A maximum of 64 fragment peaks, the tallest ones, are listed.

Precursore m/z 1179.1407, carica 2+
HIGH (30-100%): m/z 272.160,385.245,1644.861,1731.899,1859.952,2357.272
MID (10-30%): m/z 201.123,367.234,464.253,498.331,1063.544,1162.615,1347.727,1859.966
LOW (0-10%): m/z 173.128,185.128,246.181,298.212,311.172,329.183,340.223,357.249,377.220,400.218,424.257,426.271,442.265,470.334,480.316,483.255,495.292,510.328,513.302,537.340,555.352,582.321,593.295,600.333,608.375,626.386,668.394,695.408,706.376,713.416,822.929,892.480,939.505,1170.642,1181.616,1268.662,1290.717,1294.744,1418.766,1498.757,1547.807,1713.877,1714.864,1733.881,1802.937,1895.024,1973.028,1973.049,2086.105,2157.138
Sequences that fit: {"SIALIGASPEAGKVGNSVLESMVK": "99%"}
PTMs: none; Theoretical neutral mass: 2356.2672 Da; Share of listed intensity explained: 89%; Protein match: CoA-binding protein (NVIE_003120, A0A060HMT2); Location: 258-281; Protein's organism: Nitrososphaera viennensis; Neutral mass: 2356.267 Da; Order not shown by the fragments: S1-I2, G15-N16, S17-V18, V23-K24
Ion assignments: 173.128 = a2 | 185.128 = IA internal | 201.123 = b2 | 246.181 = y2 | 272.160 = b3 | 298.212 = IAL internal | 329.183 = IGAS internal | 357.249 = a4 | 367.234 = b4-H2O | 377.220 = y3 | 385.245 = b4 | 464.253 = y4 | 470.334 = a5 | 480.316 = b5-H2O | 483.255 = PEAGK internal | 498.331 = b5 | 537.340 = b6-H2O | 555.352 = b6 | 582.321 = PEAGKV internal | 593.295 = y5 | 608.375 = b7-H2O | 626.386 = b7 | 695.408 = b8-H2O | 706.376 = y6 | 713.416 = b8 | 822.929 = y16++ | 892.480 = y8 | 939.505 = b10 | 1063.544 = y10 | 1162.615 = y11 | 1290.717 = y12 | 1294.744 = b14 | 1347.727 = y13 | 1418.766 = y14 | 1547.807 = y15 | 1644.861 = y16 | 1713.877 = y17-H2O | 1714.864 = y17-NH3 | 1731.899 = y17 | 1802.937 = y18 | 1859.952 = y19 | 1973.028 = y20 | 2086.105 = y21 | 2157.138 = y22 | 2357.272 = precursor

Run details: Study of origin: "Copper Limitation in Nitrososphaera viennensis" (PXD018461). Species: Nitrososphaera viennensis EN76. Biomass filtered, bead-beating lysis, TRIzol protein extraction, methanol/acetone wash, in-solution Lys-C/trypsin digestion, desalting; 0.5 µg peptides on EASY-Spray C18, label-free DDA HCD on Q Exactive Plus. Recorded for this sample: strain: EN76; material: cells; treatment: copper limitation (TETA chelator); time: 13 days; extract: TRIzol protein extract. The protein sample was treated with trypsin for digestion. Acquisition was done on Q Exactive Plus. Charge deconvolution was applied to those fragments whose charge was readable.